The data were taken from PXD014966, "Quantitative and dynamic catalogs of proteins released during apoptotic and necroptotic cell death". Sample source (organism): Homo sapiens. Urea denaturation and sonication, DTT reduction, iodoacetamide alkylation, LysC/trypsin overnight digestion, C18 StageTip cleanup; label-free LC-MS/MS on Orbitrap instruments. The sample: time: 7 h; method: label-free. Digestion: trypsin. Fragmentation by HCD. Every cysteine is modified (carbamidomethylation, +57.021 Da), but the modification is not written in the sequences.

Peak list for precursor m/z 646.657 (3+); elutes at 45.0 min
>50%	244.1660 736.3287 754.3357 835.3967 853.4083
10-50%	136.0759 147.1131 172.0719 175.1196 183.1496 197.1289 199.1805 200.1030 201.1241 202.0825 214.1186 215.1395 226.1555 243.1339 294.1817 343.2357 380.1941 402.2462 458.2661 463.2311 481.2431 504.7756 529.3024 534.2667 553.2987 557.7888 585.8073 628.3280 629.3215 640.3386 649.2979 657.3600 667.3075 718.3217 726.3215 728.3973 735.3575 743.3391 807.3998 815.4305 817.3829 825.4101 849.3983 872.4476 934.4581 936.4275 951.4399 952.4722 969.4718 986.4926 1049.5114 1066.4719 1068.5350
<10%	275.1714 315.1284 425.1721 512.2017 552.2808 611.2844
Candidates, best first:
  ELHTADSVVNGSAQADVPK, probability 0.99
Mods: none | Formula: C81H132N24O31 | Theoretical neutral mass: 1936.9490 Da | Matched intensity: 68% | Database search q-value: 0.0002 | From protein: Protein KTI12 homolog (KTI12, Q96EK9) | Observed mass: 1936.949 Da
Peak identities: [(244.17, "y2"), (835.40, "b8-H2O"), (736.33, "b7-H2O"), (853.41, "b8"), (754.34, "b7"), (147.11, "y1"), (986.49, "y10"), (728.40, "y7"), (872.45, "y9"), (215.14, "a2"), (952.47, "b9"), (667.31, "b6"), (657.36, "y6"), (243.13, "b2"), (529.30, "y5"), (380.19, "b3"), (969.47, "y10-NH3"), (343.24, "y3"), (815.43, "y8"), (226.16, "y2-H2O"), (214.12, "int. VN"), (197.13, "int. VP"), (649.30, "b6-H2O"), (825.41, "a8"), (481.24, "b4"), (200.10, "int. AQ"), (534.27, "b5-H2O"), (640.34, "y6-NH3"), (458.27, "y4"), (1068.54, "y11-NH3"), (172.07, "int. NG"), (934.46, "b9-H2O"), (463.23, "b4-H2O"), (552.28, "b5"), (315.13, "int. QAD")]